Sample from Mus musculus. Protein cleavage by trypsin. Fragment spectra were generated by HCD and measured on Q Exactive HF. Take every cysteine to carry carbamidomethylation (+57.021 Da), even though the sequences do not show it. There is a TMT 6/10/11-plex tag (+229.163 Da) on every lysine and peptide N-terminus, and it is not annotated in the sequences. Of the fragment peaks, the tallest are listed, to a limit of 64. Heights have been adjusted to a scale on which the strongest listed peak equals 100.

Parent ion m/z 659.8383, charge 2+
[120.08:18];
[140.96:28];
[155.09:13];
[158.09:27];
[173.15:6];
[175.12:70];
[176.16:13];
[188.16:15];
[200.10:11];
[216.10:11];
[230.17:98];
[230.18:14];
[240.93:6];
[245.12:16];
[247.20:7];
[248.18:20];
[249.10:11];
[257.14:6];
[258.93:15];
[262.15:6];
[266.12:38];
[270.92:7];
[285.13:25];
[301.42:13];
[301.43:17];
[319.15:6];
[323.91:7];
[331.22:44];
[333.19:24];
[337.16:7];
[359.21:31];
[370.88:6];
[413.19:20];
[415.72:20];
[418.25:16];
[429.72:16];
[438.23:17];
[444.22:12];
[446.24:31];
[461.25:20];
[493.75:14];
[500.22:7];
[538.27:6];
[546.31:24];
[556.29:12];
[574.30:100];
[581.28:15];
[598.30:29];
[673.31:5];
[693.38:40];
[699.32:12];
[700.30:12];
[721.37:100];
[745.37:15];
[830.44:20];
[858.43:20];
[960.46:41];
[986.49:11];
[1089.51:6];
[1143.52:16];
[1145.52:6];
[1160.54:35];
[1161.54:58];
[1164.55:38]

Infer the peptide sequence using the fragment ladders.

A neutral mass of 1317.662 Da follows from the precursor at m/z 659.8383 with charge 2+.

The y series goes from the C-terminus, and its starting value is water plus a proton (19.018):
y1 175.12: +156.10 = R
y2 262.15: +87.03 = S
y3 333.19: +71.04 = A
y4 461.25: +128.06 = Q
y5 598.30: +137.05 = H
y6 745.37: +147.07 = F
y8 960.46: +215.09 = tentatively N + T, or Q + S, order unknown
The gap from the last y ion to the whole peptide (MH+) is 358.21, which corresponds to E with the terminal +229.16

b series from the N-terminal end, starting value H+ (1.007):
b1 359.21: +358.20 = E with the terminal +229.16
b2 446.24: +87.03 = S
b3 574.30: +128.06 = Q
b4 721.37: +147.07 = F
b5 858.43: +137.06 = H
b6 986.49: +128.06 = Q
From: last b ion; to: whole peptide (MH+ - H2O); difference: 314.17 = a gap (residues unknown)

We match the spectrum to ESQFHQASR, calculated mass 1317.663 Da.

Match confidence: 99%
Ion assignments: 120.08 -> Imm-F | 158.09 -> y1-NH3+ | 175.12 -> y1+ | 200.10 -> int. QA | 216.10 -> int. SQ | 230.17 -> whole tag | 245.12 -> y2-NH3+ | 257.14 -> int. FH-CO | 262.15 -> y2+ | 266.12 -> int. HQ | 285.13 -> int. FH | 331.22 -> a1+ | 333.19 -> y3+ | 337.16 -> int. HQA | 359.21 -> b1+ | 413.19 -> int. QFH | 418.25 -> a2+ | 429.72 -> b5++ | 444.22 -> y4-NH3+ | 446.24 -> b2+ | 461.25 -> y4+ | 493.75 -> b6++ | 500.22 -> int. SQFH | 546.31 -> a3+ | 556.29 -> b3-H2O+ | 574.30 -> b3+ | 581.28 -> y5-NH3+ | 598.30 -> y5+ | 693.38 -> a4+ | 721.37 -> b4+ | 745.37 -> y6+ | 830.44 -> a5+ | 858.43 -> b5+ | 960.46 -> y8+ | 986.49 -> b6+